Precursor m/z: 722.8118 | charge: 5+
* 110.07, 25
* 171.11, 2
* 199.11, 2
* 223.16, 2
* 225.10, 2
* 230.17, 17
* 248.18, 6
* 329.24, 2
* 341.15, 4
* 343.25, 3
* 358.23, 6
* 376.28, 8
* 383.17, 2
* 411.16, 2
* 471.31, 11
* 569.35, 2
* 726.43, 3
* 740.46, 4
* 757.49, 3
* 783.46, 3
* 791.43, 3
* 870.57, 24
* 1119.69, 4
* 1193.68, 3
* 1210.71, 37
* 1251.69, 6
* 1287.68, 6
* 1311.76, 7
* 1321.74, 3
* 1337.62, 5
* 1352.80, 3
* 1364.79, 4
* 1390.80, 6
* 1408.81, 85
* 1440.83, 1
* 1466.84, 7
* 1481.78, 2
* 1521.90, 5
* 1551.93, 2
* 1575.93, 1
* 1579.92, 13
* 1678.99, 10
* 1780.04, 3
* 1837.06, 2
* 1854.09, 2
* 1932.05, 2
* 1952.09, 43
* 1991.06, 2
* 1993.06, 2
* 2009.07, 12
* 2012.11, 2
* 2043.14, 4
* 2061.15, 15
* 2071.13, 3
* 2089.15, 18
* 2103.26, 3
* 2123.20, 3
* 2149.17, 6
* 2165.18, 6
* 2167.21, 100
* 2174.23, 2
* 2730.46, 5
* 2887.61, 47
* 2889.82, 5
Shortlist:
1) (tmt)-QLPSAGPDK(tmt)NLVTGDHIPTPQDLPQRK(tmt) - 99%
Mods: a TMT 6/10/11-plex tag on the N-terminus, a TMT 6/10/11-plex tag on K9 and a TMT 6/10/11-plex tag on K27 | Mass error: -0.6 ppm | Taxon: Homo sapiens | Stretches of unproven order: P3-A5, P7-K9, P20-D22, P24-R26
Interpreted peaks: 1408.81: y10+, 1952.09: b15+, 1210.71: y8+, 110.07: imm H, 870.57: y5+, 2089.15: b16+, 230.17: cleaved tag, 2061.15: a16+, 1579.92: b11+, 471.31: b2+, 1678.99: b12+, 376.28: y1+, 1466.84: b10+, 1311.76: y9+, 358.23: b1+, 1390.80: y10-H2O+, 1521.90: y11+, 341.15: int. PQD, 740.46: y4-NH3+, 783.46: b6+, 2071.13: b16-H2O+, 1352.80: b9+, 1780.04: b13+, 757.49: y4+, 726.43: b5+, 1193.68: y8-NH3+, 171.11: int. PT-CO, 199.11: int. PT, 1551.93: a11+, 1837.06: b14+, 1932.05: y15+, 411.16: int. TGDH

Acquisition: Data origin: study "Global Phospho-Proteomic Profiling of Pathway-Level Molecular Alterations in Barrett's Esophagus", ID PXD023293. The material is from Homo sapiens. Experimental condition: material: esophageal biopsy; multiplexed: Barrett's esophagus, paired adjacent normal and non-Barrett's control biopsies. The peptides result from digestion with trypsin. The experiment used Q Exactive HF-X as its mass spectrometer. Multiply charged fragments may be listed at their singly charged m/z, since the data were charge-deconvoluted.